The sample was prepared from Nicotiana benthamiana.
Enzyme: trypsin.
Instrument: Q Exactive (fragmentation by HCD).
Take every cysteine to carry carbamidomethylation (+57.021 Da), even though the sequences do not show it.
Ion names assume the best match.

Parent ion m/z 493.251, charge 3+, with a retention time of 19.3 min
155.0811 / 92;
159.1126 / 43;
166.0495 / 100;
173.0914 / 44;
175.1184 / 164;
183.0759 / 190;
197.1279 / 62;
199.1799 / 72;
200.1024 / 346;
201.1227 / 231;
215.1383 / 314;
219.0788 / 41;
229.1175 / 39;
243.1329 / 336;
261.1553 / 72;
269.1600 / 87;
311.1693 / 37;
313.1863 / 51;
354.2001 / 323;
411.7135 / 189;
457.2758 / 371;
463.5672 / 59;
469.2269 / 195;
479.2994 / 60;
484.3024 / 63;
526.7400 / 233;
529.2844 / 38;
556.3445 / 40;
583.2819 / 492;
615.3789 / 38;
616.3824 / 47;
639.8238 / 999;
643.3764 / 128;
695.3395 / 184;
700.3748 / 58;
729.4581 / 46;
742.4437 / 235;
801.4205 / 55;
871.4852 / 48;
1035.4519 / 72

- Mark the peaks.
  175.1184: y1, 354.2001: y6^2, 411.7135: y7^2, 469.2269: y8^2, 526.7400: y9^2, 583.2819: y10^2, 639.8238: y11^2, 200.1024: b2, 313.1863: b3, 1035.4519: y9-NH3, 695.3395: y12-NH3^2, 183.0759: b2-NH3, 201.1227: internal-LD-CO, 229.1175: internal-LD

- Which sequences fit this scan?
    AQLLDDDGRGYVR (secure)

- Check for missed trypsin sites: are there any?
  1: after R9.

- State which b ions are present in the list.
  b2 and b3.

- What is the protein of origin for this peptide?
  V-type proton ATPase subunit H (LOC104239628, A0A1U7XNY3, Nicotiana sylvestris), residues 49 to 61; number of other genes with the same peptide: 1.